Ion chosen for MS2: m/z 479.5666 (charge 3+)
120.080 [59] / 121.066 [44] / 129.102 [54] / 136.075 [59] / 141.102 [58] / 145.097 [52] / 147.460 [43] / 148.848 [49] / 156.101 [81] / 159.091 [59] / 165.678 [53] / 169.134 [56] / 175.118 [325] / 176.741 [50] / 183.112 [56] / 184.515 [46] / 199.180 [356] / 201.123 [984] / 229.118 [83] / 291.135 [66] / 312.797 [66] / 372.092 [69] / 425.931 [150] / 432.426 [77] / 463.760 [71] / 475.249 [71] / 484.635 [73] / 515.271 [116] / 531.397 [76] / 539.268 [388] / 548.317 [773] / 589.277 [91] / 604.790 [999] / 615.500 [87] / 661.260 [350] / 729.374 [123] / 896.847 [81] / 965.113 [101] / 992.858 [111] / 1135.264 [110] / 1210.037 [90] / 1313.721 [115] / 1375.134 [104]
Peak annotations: y1 +R at 175.118, y4 +PLY at 548.317, y8 2+ at 539.268, y9 2+ +M at 604.790, b2 +DL at 229.118, a2 at 201.123, Imm-Y at 136.075
Peptide candidates:
1. DLMEERDPLYR 90%
PTMs: none
Elemental formula: C61H97N17O21S
Calculated mass: 1435.6766 Da
Matched intensity: 52%
Bond coverage: 4 of 10
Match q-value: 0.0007
Source protein: Shikimate kinase (aroK, A0A2K8U4V0)
Protein positions: 134-144
Precursor neutral mass: 1435.678 Da

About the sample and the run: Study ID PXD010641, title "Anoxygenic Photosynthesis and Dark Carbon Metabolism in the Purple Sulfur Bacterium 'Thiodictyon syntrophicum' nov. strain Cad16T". The biological material was derived from Candidatus Thiodictyon syntrophicum str. Cad16. The digest was prepared with trypsin. How were the spectra acquired? On Q Exactive, using HCD.